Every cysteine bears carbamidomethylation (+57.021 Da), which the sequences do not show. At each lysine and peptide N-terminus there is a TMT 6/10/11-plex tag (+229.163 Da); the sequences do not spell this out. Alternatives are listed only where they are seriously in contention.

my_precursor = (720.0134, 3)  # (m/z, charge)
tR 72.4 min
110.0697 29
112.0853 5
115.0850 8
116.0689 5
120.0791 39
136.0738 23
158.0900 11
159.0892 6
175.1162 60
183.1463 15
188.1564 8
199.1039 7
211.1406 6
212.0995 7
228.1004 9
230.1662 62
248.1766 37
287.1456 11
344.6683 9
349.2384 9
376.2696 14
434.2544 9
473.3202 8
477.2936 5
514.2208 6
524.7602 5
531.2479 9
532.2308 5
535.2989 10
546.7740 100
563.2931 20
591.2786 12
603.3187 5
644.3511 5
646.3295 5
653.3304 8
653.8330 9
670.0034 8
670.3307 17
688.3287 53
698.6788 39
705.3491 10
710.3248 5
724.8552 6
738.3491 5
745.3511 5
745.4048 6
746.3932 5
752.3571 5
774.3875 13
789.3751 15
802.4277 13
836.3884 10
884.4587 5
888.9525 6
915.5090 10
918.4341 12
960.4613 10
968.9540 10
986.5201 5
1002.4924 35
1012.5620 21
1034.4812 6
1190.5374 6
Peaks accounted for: 112.0853: immonium R-NH3, 120.0791: immonium F, 158.0900: y1-NH3, 175.1162: y1, 199.1039: int(TP), 230.1662: tag ion, 344.6683: y6(2+), 349.2384: a1, 434.2544: b2, 514.2208: int(PPGFD), 535.2989: a3, 546.7740: y9(2+), 563.2931: b3, 591.2786: y5, 646.3295: b4-CH4SO, 688.3287: y6, 698.6788: precursor-CH4SO(3+), 710.3248: b4, 724.8552: y12(2+), 774.3875: b5-CH4SO, 789.3751: y7, 1002.4924: b7-CH4SO, 1190.5374: y10-NH3
Top candidate: FGEM(ox)QLDFRTPPGFDR
Confidence: secure, 99%
Modified residues: oxidation on M4
Theoretical neutral mass: 2157.0516 Da
Precursor mass error: -15.4 ppm
Share of listed intensity explained: 57%
Bond coverage: 8 of 15
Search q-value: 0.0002
Precursor neutral mass: 2157.018 Da

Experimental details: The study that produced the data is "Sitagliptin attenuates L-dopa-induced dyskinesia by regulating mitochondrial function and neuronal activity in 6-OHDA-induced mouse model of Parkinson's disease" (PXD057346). The material is from Mus musculus. Sample conditions: run type: fraction series; material: striatum; mixed conditions: vehicle + L-dopa and sitagliptin + L-dopa; fraction: fraction 03. Digestion protease: trypsin. Fragmentation by HCD; spectra measured on Orbitrap Exploris 240.